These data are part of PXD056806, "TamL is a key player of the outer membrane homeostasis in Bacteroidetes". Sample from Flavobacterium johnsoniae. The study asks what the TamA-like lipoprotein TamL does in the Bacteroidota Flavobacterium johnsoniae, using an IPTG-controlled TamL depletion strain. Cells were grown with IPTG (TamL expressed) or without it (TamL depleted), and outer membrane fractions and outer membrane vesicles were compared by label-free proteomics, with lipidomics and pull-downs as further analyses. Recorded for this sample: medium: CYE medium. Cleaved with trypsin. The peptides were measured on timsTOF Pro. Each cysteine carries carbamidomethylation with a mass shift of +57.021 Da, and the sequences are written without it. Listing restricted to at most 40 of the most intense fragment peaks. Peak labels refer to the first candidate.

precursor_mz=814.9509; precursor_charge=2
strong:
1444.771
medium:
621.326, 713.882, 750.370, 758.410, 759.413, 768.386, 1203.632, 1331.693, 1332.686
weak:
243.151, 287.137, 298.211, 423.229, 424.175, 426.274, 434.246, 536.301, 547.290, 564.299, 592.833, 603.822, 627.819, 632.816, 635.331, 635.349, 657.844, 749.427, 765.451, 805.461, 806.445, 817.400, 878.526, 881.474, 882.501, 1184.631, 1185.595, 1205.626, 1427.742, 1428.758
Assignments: nothing assigned
Best candidate: no peptide assigned
Observed mass: 1627.887 Da